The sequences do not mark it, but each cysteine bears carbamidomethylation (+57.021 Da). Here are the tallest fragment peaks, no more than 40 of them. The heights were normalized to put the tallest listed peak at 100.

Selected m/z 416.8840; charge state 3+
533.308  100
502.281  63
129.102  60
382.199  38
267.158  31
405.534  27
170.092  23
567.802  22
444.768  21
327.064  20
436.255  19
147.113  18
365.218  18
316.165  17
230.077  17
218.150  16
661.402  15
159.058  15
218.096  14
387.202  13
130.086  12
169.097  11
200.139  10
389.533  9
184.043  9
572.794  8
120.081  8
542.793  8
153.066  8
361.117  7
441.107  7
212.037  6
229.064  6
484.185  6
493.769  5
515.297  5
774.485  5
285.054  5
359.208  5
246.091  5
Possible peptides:
1. NMDNLKPAFAK 99%
Modified residues: none
Monoisotopic mass: 1247.6332 Da
Mass error: -2.5 ppm
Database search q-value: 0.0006
Species: Homo sapiens
Precursor neutral mass: 1247.630 Da
Order taken from the database: none
What each peak is:
immonium F 120.08
y1-H2O 129.10
y1-NH3 130.09
y1 147.11
PA internal 169.10
y2-H2O 200.14
a2 218.10
y2 218.15
b2-NH3 229.06
DN internal 230.08
b2 246.09
y5++ 267.16
PAF internal 316.17
b3 361.12
y3 365.22
PAFA internal 387.20
y4 436.26
y8++ 444.77
y9-NH3++ 493.77
y9++ 502.28
y5 533.31
y10++ 567.80
y6 661.40
y7 774.49

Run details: The sample derives from Homo sapiens. Experimental condition: strain: K562; material: whole cells; treatment: in vivo crosslinking with DSBSO; dose: 2 mM DSBSO; extract: DBCO bead affinity enrichment of crosslinked peptides, size exclusion fractionation; fraction: SEC fraction 10. Digestion enzyme: trypsin. Fragmentation was carried out by HCD, with Orbitrap Eclipse as the instrument.